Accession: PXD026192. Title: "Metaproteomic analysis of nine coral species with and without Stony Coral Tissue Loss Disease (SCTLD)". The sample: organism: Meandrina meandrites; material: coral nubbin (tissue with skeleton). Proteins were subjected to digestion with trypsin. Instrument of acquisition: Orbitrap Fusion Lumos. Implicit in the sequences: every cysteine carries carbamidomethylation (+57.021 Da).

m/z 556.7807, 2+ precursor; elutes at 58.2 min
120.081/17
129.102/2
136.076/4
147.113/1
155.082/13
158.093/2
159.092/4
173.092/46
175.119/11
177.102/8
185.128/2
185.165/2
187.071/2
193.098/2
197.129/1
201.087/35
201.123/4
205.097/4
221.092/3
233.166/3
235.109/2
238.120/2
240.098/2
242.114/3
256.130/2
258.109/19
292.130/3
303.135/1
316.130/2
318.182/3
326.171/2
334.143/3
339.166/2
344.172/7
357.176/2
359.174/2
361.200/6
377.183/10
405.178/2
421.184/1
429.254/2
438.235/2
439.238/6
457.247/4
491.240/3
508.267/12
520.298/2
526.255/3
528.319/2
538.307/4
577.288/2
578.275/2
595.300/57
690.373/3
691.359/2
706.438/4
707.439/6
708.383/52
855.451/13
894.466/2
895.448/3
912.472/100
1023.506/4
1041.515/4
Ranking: {"AEGFLSFWR": "99%"}
Elemental formula: C54H73N13O13; Precursor error: +1.6 ppm; Matched intensity: 83%; Bonds covered: 8 of 8; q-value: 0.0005; Order taken from the database: none
Interpreted peaks: 175.119 y1+ +R, 361.200 y2+ +W, 508.267 y3+ +F, 595.300 y4+ +S, 708.383 y5+ +L, 855.451 y6+ +F, 912.472 y7+ +G, 1041.515 y8+ +E, 201.087 b2+ +AE, 258.109 b3+ +G, 405.178 b4+ +F, 158.093 y1-NH3+, 344.172 y2-NH3+, 491.240 y3-NH3+, 577.288 y4-H2O+, 578.275 y4-NH3+, 690.373 y5-H2O+, 691.359 y5-NH3+, 894.466 y7-H2O+, 895.448 y7-NH3+, 1023.506 y8-H2O+, 240.098 b3-H2O+, 173.092 a2+, 377.183 a4+, 177.102 GF-CO internal, 187.071 EG internal, 201.123 LS internal, 205.097 GF internal, 235.109 SF internal, 318.182 GFL internal, 421.184 SFW internal, 120.081 imm F, 159.092 imm W